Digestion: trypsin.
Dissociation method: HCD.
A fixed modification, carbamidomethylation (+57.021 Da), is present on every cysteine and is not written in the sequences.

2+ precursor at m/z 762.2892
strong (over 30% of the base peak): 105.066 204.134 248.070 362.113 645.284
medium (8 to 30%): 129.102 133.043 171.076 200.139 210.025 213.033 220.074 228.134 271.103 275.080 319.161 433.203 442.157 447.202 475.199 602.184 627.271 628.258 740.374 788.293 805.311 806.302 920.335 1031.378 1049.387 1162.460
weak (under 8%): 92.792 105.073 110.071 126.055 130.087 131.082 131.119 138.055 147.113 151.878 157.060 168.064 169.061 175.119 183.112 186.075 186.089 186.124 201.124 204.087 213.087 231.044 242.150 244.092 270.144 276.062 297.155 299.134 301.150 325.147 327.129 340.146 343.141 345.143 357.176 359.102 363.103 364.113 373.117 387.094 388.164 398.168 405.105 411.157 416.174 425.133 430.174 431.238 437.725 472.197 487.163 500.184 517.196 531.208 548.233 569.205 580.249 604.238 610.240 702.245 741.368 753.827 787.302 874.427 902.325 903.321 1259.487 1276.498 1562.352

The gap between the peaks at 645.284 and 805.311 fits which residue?
Between the peaks lies a gap of 160.027, matching cysteine (C) with carbamidomethylation, for which the residue mass is 160.031.

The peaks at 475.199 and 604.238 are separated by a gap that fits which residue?
They sit 129.039 apart, and that matches glutamate (E) (residue mass 129.043).

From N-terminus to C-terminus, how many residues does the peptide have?
13 residues in total.

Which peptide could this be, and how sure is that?
SCNLEDCPDNN(+0.98)GK (0.99)

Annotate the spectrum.
129.102 → y1-H2O
130.087 → y1-NH3
133.043 → imm. C(cam)
147.113 → y1
186.124 → y2-H2O
200.139 → internal NL-CO
204.134 → y2
213.087 → internal PD
220.074 → a2
228.134 → internal NL
248.070 → b2
275.080 → internal CN
276.062 → internal DC
301.150 → y3-H2O
319.161 → y3
327.129 → internal PDN
357.176 → internal NLE
362.113 → b3
373.117 → internal DCP
387.094 → internal EDC-H2O
388.164 → internal CNL
405.105 → internal EDC
416.174 → y4-NH3
433.203 → y4
442.157 → internal PDNN(+0.98)
447.202 → a4
475.199 → b4
487.163 → internal CPDN
531.208 → y5-NH3
548.233 → y5
604.238 → b5
627.271 → y6-H2O
628.258 → y6-NH3
645.284 → y6
702.245 → b6-NH3
787.302 → y7-H2O
788.293 → y7-NH3
805.311 → y7
902.325 → y8-H2O
903.321 → y8-NH3
920.335 → y8
1031.378 → y9-H2O
1049.387 → y9
1162.460 → y10
1259.487 → y11-NH3
1276.498 → y11

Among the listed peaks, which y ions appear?
y1, y2, y3, y4, y5, y6, y7, y8, y9, y10 and y11.

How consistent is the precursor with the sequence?
Using the theoretical m/z of 762.2905, one obtains an error of -1.7 ppm.